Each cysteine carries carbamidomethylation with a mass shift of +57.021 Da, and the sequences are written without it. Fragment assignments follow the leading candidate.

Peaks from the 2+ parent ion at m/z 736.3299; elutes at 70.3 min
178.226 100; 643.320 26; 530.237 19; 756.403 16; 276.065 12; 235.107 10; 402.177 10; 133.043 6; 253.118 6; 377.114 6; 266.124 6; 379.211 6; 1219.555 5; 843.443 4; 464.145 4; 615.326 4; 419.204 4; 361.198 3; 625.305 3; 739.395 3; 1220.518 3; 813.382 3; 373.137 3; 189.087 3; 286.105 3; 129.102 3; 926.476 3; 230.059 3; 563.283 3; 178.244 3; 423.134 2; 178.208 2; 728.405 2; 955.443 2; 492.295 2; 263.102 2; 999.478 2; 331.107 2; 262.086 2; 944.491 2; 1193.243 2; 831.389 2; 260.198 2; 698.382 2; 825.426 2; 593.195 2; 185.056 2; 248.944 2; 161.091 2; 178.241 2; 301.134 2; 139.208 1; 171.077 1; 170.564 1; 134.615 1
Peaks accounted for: 133.043 (immonium C(cam)), 235.107 (y2-H2O), 253.118 (y2), 377.114 (internal TCD), 379.211 (internal HQL), 402.177 (b3), 423.134 (internal CDF), 464.145 (internal STCD), 492.295 (internal HQLI), 530.237 (b4), 615.326 (a5), 625.305 (b5-H2O), 643.320 (b5), 728.405 (a6), 756.403 (b6), 825.426 (b7-H2O), 843.443 (b7), 926.476 (b8-H2O), 944.491 (b8), 1219.555 (b10)
Suggested sequence: TYHQLISTCDFS (prob. 99%)
Formula: C64H94N16O22S
Mass error: +0.2 ppm
Share of listed intensity explained: 42%
Observed mass: 1470.645 Da
Stretches of unproven order: T1-H3, C9-D10, F11-S12

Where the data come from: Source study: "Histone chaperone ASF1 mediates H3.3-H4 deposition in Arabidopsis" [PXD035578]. Sample organism: Arabidopsis thaliana. Conditions of this sample: strain: Col-0; method: IP-MS, 140 min gradient, Orbitrap. Proteins were proteolysed with trypsin. Fragment ions were generated by HCD.